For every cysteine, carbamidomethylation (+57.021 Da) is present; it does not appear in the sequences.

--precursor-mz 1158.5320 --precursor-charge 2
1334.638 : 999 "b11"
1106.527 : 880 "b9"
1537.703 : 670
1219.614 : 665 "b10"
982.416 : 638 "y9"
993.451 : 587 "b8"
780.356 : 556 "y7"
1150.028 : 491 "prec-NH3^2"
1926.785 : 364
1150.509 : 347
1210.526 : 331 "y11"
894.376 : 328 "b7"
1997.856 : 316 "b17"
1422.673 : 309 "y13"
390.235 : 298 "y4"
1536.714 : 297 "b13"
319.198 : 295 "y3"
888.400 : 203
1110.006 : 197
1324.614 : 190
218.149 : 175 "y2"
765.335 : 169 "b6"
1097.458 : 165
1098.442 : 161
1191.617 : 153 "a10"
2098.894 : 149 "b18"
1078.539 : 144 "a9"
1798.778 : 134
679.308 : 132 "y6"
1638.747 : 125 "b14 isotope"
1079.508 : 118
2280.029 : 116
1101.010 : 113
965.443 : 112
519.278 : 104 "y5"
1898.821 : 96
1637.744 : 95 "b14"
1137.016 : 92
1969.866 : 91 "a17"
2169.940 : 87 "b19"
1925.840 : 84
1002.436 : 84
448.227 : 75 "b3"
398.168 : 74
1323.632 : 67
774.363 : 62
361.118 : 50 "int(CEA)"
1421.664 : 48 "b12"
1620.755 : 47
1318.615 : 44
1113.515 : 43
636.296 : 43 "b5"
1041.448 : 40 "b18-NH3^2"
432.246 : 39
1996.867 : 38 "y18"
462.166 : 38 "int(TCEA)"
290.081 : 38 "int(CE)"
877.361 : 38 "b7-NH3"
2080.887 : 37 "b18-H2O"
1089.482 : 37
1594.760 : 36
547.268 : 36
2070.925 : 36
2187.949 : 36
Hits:
* RYQGMEEVILDSDTCEATAK, confident
PTMs: only the fixed ones
Formula: C95H154N26O37S2
Calculated mass: 2315.0410 Da
Intensity explained: 70%
Cleavages seen: 17 of 19
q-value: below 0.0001
Measured neutral mass: 2315.049 Da
Residues whose order the peaks leave open: R1-Y2, G4-M5

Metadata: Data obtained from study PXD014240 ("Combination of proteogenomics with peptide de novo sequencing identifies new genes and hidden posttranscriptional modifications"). The sample was obtained from Sordaria macrospora. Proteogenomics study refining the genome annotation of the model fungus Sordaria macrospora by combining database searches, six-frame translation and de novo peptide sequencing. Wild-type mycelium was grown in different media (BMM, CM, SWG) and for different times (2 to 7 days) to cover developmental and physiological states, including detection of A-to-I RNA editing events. Experimental condition: strain: R19027 (wild type); genotype: wild type; genome: PRJNA391581; material: mycelium; time: 7 days; medium: BMM liquid medium; method: trypsin digestion, pH 8. Peptides were produced with trypsin as the protease.